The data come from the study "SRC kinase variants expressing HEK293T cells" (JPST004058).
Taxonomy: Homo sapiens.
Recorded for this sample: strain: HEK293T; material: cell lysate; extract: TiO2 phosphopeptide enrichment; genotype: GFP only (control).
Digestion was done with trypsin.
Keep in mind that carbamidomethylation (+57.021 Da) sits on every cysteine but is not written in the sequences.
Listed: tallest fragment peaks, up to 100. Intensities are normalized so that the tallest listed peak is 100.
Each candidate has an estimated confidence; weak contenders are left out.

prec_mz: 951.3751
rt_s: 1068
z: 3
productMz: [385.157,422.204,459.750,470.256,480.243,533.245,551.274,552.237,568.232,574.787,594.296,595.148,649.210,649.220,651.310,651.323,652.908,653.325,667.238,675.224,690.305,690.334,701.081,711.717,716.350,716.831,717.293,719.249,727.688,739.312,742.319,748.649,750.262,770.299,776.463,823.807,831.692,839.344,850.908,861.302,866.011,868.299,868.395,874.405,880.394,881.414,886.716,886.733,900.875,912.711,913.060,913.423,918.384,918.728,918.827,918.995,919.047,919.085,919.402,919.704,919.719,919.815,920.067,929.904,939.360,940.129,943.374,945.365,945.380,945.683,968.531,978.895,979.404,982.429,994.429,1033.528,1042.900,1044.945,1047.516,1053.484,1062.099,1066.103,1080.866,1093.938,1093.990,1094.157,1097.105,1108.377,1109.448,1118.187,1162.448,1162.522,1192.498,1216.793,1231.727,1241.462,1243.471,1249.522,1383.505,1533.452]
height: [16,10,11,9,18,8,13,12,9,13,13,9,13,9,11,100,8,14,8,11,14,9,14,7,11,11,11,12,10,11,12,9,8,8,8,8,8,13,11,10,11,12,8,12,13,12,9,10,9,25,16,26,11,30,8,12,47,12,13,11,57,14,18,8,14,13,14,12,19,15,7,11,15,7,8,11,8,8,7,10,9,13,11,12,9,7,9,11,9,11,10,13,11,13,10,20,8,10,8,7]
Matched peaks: 459.750 y8++; 1033.528 y9+; 651.323 y12++; 1042.900 y19++; 1241.462 y22++; 667.238 b5+; 1192.498 y22-H3PO4++; 649.220 b5-H2O+; 750.262 b6-H2O+; 1533.452 b13-H2O+; 918.728 prec-H3PO4+++; 945.365 prec-H2O+++; 945.683 prec-NH3+++
Assignment: EQLS(+79.97)ETEGS(+79.97)GEDEPGNDPSETTQKK
Reliability: low
Next best: EQLS(+79.97)ET(+79.97)EGSGEDEPGNDPSETTQKK [very low]; EQLSET(+79.97)EGS(+79.97)GEDEPGNDPSETTQKK [very low]
The peaks do not settle the modification site.
Protein match: Ubiquitin carboxyl-terminal hydrolase 4 (USP4, Q13107)
Observed mass: 2851.103 Da